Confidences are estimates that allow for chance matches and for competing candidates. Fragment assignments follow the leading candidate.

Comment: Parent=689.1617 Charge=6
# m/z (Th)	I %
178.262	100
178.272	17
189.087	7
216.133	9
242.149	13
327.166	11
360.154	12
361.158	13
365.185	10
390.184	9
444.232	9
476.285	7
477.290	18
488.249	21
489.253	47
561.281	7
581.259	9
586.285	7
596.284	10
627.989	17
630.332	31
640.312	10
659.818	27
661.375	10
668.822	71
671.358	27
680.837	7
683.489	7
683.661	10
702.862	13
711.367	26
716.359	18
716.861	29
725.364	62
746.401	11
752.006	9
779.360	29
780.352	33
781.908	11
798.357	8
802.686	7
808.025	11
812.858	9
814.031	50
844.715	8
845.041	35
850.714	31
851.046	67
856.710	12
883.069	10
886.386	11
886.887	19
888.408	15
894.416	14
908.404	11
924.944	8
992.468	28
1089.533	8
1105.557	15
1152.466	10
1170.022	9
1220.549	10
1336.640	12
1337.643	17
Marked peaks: 189.087 = a2; 216.133 = y2-H2O; 242.149 = int(IQ); 327.166 = b3-H2O; 365.185 = y3; 390.184 = y7^2; 581.259 = y5; 596.284 = b11-NH3^2; 640.312 = b12^2; 659.818 = b13-H2O^2; 668.822 = b13^2; 716.359 = b14-H2O^2; 716.861 = b14-H2O^2+i; 725.364 = b14^2; 779.360 = y7; 780.352 = y20^3; 781.908 = b15^2; 812.858 = y14^2; 814.031 = y21^3; 856.710 = y22^3; 886.386 = y15^2; 886.887 = y15^2+i; 894.416 = y23^3; 908.404 = y8; 1152.466 = y10; 1170.022 = y20^2; 1220.549 = y21^2; 1336.640 = b13; 1337.643 = b13+i
Leading candidate: ESKPPKPADEEAGIIQTSTEHIFSEQKDEEPTTDMSK
How sure: probable, 90%
Theoretical neutral mass: 4128.9321 Da
Mass error: -1.4 ppm
Source protein: Microtubule-associated protein (MAP2, A0A8I5R684)
Location: 541-577
Measured neutral mass: 4128.927 Da
Order not shown by the fragments: E1-A12, S18-I22, S24-K27, D28-E29, P31-T32, T33-D34, M35-K37

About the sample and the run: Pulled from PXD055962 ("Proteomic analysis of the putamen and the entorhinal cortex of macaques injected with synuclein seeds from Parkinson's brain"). Sample conditions: organism: Papio (baboon). Cleavage enzyme: trypsin. MS2 spectra: HCD, acquired on Orbitrap Fusion Lumos.